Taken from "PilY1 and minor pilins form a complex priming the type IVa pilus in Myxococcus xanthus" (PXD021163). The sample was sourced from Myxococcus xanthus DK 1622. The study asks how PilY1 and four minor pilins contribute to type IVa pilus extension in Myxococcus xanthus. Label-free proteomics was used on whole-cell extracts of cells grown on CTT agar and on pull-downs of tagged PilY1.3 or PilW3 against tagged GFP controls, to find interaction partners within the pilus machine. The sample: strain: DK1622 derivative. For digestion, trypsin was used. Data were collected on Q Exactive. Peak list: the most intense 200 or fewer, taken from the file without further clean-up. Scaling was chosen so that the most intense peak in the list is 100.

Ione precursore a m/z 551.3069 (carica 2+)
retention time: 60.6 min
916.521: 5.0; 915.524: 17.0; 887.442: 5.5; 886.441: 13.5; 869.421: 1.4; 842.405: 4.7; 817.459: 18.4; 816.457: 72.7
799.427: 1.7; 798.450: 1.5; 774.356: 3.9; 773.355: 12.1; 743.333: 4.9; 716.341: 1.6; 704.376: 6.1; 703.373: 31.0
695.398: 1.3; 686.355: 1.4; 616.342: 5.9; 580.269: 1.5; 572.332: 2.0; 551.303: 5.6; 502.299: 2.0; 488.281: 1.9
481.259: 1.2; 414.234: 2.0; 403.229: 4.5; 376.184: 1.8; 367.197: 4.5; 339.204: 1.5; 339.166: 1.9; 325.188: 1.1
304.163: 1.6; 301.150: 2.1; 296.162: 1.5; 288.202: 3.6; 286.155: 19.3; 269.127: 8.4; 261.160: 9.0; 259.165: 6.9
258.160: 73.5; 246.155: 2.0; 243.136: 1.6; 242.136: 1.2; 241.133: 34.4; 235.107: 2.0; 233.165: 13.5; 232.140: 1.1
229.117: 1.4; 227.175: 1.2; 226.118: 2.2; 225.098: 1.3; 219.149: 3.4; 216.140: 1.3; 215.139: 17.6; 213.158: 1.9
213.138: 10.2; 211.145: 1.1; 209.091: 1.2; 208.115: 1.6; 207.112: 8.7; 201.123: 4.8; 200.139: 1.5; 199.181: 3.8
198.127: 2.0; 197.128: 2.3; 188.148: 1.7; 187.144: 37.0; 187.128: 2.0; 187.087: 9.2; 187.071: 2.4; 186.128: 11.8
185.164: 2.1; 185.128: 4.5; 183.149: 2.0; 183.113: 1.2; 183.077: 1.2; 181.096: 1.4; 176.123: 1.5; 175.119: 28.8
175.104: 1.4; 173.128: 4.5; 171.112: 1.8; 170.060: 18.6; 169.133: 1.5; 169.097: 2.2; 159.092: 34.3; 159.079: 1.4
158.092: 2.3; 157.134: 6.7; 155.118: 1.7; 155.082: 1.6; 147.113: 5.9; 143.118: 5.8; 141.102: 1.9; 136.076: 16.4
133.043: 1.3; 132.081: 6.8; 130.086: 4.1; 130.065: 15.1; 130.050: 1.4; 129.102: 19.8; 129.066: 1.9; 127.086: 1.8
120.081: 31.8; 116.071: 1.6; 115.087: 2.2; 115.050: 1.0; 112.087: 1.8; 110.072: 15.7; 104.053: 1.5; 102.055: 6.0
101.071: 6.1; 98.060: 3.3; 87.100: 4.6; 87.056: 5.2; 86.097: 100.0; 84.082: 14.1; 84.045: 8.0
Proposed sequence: WVLSNVVER
Certainty: 99%
Mods: none | Monoisotopic mass: 1100.5978 Da | Bonds covered: 8 of 8 | Precursor neutral mass: 1100.599 Da | Order not shown by the fragments: none
Assignments: 86.097 -> imm. L/I; 258.160 -> a2; 816.457 -> y7; 159.092 -> imm. W; 703.373 -> y6; 175.119 -> y1; 286.155 -> b2; 817.459 -> y7 M+1; 915.524 -> y8; 84.045 -> imm. E-H2O; 259.165 -> a2 M+1; 704.376 -> y6 M+1; 102.055 -> imm. E; 616.342 -> y5; 551.303 -> p++; 87.056 -> imm. N; 916.521 -> y8 M+1; 201.123 -> LS internal; 87.100 -> imm. L/I M+1; 173.128 -> LS-CO internal; 403.229 -> y3; 158.092 -> y1-NH3; 301.150 -> SNV internal; 185.164 -> VL-CO internal; 414.234 -> VLSN internal; 502.299 -> y4; 213.158 -> VL internal; 112.087 -> imm. R-NH3; 799.427 -> y7-NH3; 304.163 -> y2; 176.123 -> y1 M+1; 798.450 -> b7; 229.117 -> VE internal; 183.113 -> LS-H2O internal